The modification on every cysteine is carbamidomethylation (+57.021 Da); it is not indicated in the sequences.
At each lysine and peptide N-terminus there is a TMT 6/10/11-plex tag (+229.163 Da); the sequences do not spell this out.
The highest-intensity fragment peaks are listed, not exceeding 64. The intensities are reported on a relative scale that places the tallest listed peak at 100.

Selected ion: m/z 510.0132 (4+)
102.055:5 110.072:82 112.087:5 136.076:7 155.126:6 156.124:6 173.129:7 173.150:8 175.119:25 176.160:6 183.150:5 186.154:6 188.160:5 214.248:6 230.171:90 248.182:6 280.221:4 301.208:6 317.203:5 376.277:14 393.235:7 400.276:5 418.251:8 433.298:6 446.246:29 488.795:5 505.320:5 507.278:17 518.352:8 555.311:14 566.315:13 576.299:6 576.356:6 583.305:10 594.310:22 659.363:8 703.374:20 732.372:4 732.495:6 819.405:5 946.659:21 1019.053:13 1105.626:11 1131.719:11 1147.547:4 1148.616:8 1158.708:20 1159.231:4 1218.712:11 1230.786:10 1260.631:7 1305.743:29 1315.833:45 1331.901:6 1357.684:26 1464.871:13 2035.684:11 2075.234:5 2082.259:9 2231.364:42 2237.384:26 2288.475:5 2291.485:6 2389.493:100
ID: SEHPPLCGRDHLSFR
ID confidence: firm
Mods: only the fixed ones | Calculated mass: 2036.0213 Da | Matched intensity: 34% | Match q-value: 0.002 | Protein: Splicing factor 3B subunit 3 (SF3B3, Q15393) | Position in protein: 1150-1164 | Species: Homo sapiens
Matched peaks: 102.06 (imm(E)); 110.07 (imm(H)); 112.09 (imm(R-NH3)); 175.12 (y1); 230.17 (cleaved tag); 317.20 (b1); 418.25 (a2); 446.25 (b2); 555.31 (a3); 583.31 (b3); 659.36 (y5); 1147.55 (y9); 1260.63 (y10); 1357.68 (y11)

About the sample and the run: This sample is of Homo sapiens origin. Sample details: strain: iPSC line with NKX2-1 GFP and SFTPC tdTomato reporters; material: iPSC-derived alveolar epithelial type 2 cells; genotype: doxycycline-inducible KRAS G12D in AAVS1; extract: whole proteome; tmt mix: doxycycline vs vehicle. Peptides were produced with trypsin as the protease. Acquisition instrument: Q Exactive HF-X. The software merged each recognised isotope cluster into one peak at charge 1.